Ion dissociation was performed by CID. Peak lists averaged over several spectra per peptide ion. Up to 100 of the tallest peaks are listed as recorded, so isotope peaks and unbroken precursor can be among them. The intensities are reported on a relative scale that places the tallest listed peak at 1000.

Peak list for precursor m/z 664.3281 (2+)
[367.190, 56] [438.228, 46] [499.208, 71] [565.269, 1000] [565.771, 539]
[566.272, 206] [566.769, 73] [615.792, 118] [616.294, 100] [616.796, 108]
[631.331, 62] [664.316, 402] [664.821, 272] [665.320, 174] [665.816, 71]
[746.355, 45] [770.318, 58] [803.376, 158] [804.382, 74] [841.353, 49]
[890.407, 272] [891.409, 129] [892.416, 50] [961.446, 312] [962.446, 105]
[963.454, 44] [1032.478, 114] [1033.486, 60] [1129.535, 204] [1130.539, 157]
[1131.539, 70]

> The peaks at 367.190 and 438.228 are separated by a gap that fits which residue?
The match is alanine (A): gap 71.038, residue mass 71.037.

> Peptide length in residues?
The peptide has 15 residues.

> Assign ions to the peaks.
631.331: y7, 746.355: y8, 803.376: y9, 890.407: y10, 961.446: y11, 1032.478: y12, 1129.535: y13, 565.269: y13^2+, 615.792: y14^2+, 367.190: b4, 438.228: b5, 664.316: precursor^2+, 499.208: internal PAASGD, 565.771: y13^2+ 13C, 566.272: y13^2+ 13C2, 566.769: y13^2+ 13C3, 616.294: y14^2+ 13C, 616.796: y14^2+ 13C2, 664.821: precursor^2+ 13C, 665.320: precursor^2+ 13C2, 665.816: precursor^2+ 13C3, 804.382: y9 13C, 891.409: y10 13C, 892.416: y10 13C2, 962.446: y11 13C, 963.454: y11 13C2, 1033.486: y12 13C, 1130.539: y13 13C, 1131.539: y13 13C2

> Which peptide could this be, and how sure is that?
PTPAASGDEAAAAAK
Certainty: high
Other candidates: nothing close

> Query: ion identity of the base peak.
The peak at m/z 565.269 is assigned to y13^2+, which represents the last 13 residues (PAASGDEAAAAAK), charge 2+.

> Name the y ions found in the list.
y7, y8, y9, y10, y11, y12, y13 and y14.

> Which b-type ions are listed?
b4 and b5.

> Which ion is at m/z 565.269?
Ion: y13^2+. m/z: 565.269. Corresponds to the last 13 residues (PAASGDEAAAAAK), charge 2+.